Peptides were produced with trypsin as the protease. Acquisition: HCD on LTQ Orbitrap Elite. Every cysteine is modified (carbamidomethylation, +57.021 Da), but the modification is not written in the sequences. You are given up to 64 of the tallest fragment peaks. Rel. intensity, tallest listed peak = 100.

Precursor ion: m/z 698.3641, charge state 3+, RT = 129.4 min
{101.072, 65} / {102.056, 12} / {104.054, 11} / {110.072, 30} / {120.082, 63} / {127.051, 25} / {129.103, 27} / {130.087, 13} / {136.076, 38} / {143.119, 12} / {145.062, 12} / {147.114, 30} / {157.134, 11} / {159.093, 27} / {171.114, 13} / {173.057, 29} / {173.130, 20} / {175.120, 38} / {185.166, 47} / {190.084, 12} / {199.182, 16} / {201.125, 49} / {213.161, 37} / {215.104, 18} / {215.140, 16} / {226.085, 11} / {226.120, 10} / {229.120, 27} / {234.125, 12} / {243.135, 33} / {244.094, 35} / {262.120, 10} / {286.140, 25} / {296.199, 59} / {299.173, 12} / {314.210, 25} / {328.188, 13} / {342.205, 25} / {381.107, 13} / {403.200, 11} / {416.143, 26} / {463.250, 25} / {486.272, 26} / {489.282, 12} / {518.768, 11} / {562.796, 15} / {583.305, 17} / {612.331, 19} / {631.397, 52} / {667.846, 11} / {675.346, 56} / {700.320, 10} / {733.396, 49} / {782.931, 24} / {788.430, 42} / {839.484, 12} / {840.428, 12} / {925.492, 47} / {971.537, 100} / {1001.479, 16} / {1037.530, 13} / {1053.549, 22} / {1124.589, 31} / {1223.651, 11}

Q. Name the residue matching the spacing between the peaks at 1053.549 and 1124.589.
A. Delta = 71.040; match: alanine (A) (residue mass 71.037).

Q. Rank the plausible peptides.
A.
* GDQDLVLEVAQHLGENTVR	0.99

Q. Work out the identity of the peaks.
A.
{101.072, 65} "Imm-Q" / {102.056, 12} "Imm-E" / {104.054, 11} "?" / {110.072, 30} "Imm-H" / {120.082, 63} "?" / {127.051, 25} "?" / {129.103, 27} "?" / {130.087, 13} "?" / {136.076, 38} "?" / {143.119, 12} "?" / {145.062, 12} "a2" / {147.114, 30} "?" / {157.134, 11} "?" / {159.093, 27} "?" / {171.114, 13} "?" / {173.057, 29} "b2" / {173.130, 20} "?" / {175.120, 38} "y1" / {185.166, 47} "?" / {190.084, 12} "?" / {199.182, 16} "?" / {201.125, 49} "?" / {213.161, 37} "?" / {215.104, 18} "?" / {215.140, 16} "?" / {226.085, 11} "?" / {226.120, 10} "?" / {229.120, 27} "?" / {234.125, 12} "?" / {243.135, 33} "?" / {244.094, 35} "?" / {262.120, 10} "?" / {286.140, 25} "?" / {296.199, 59} "?" / {299.173, 12} "internal-VAQ" / {314.210, 25} "?" / {328.188, 13} "internal-DLV" / {342.205, 25} "internal-VLE" / {381.107, 13} "?" / {403.200, 11} "?" / {416.143, 26} "b4" / {463.250, 25} "y8++" / {486.272, 26} "?" / {489.282, 12} "y4" / {518.768, 11} "y9-NH3++" / {562.796, 15} "y10++" / {583.305, 17} "?" / {612.331, 19} "y11++" / {631.397, 52} "?" / {667.846, 11} "y12-H2O++" / {675.346, 56} "y6" / {700.320, 10} "?" / {733.396, 49} "y13++" / {782.931, 24} "y14++" / {788.430, 42} "y7" / {839.484, 12} "?" / {840.428, 12} "?" / {925.492, 47} "y8" / {971.537, 100} "?" / {1001.479, 16} "?" / {1037.530, 13} "?" / {1053.549, 22} "y9" / {1124.589, 31} "y10" / {1223.651, 11} "y11"

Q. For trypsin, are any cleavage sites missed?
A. No.

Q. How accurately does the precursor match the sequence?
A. Calculated m/z: 698.3589; error: +7.4 ppm.